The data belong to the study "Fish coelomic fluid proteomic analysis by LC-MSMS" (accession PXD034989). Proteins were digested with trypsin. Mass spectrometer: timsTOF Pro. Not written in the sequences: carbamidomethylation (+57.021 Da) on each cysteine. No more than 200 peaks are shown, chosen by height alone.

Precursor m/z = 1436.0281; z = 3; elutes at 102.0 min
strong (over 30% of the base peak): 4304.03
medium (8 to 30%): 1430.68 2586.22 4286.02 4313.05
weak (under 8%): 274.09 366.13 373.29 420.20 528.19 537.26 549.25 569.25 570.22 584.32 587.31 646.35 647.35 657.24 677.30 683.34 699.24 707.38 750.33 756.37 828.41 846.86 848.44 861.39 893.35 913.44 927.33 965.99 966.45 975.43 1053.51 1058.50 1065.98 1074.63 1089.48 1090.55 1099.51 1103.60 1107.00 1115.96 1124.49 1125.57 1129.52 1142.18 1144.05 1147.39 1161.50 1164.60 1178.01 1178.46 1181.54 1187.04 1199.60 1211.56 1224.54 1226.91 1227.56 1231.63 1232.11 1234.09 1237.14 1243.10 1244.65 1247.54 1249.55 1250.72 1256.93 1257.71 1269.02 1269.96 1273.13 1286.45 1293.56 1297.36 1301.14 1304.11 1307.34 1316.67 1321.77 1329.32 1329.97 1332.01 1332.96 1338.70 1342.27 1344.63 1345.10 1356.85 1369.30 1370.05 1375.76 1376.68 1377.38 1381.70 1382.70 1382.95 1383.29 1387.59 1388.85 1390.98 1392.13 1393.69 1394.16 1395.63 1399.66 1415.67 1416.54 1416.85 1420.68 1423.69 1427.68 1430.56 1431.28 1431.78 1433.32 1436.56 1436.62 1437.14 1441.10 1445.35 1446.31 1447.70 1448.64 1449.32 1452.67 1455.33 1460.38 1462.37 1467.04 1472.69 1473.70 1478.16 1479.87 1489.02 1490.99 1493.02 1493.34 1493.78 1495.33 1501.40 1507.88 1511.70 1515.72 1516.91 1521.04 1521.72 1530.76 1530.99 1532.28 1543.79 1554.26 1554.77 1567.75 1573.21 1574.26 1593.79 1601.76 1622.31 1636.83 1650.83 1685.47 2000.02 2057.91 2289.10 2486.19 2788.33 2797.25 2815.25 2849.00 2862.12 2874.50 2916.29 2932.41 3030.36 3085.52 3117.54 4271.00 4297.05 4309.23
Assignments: y4 = 420.20 | y5 +E = 549.25 | y6 +Q = 677.30 | y8 +PS = 861.39 | y9 +N = 975.43 | y10 +N = 1089.48 | y12 +SA = 1247.54 | y18 = 2057.91 | y23^2 = 1293.56 | y25 +QT = 2815.25 | y26 +T = 2916.29 | b6 = 646.35 | b11 = 1164.60 | y21-NH3^2 = 1178.01 | y22-NH3^2 = 1227.56 | y25-H2O = 2797.25 | b6 13C = 647.35
Proposed sequence: QLFSGLGFNSILLTQTDVDQAFQM[+15.9949]FLQSANNPSQEDASK
Estimated confidence: 60%
Close rivals: other (prob. 40%)
Observed mass: 4305.062 Da